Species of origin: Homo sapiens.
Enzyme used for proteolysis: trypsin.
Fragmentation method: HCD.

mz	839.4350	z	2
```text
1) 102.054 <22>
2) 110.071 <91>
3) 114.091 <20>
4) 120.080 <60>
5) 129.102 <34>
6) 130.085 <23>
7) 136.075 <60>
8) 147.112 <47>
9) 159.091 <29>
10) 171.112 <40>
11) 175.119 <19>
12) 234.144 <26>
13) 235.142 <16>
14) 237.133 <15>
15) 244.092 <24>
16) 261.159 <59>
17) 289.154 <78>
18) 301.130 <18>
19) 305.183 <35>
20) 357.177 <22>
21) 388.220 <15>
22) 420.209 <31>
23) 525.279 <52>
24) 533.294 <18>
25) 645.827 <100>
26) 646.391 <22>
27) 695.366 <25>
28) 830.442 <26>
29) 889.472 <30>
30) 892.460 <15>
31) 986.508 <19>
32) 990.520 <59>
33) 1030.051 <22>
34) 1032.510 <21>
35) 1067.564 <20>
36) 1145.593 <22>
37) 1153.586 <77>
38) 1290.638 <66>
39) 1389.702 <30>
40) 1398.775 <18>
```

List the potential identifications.
(+42.01)-VFVHYTGWLLDGTK
Estimated confidence: near certain, 99%

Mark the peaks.
imm(H): 110.071
a1: 114.091
imm(F): 120.080
y1-H2O: 129.102
y1-NH3: 130.085
imm(Y): 136.075
y1: 147.112
imm(W): 159.091
internal VH: 237.133
a2: 261.159
b2: 289.154
internal HY: 301.130
y3: 305.183
b3: 388.220
y4: 420.209
b4: 525.279
y5: 533.294
y11++: 645.827
y12++: 695.366
p-H2O++: 830.442
y8: 889.472
y9: 990.520
b8: 1032.510
b9: 1145.593
y10: 1153.586
y11: 1290.638
y12: 1389.702

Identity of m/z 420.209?
Ion: y4. m/z: 420.209. Corresponds to the last 4 residues (DGTK), charge 1+.

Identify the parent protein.
Peptidyl-prolyl cis-trans isomerase FKBP4 (FKBP4, Q02790), residues 53 to 66.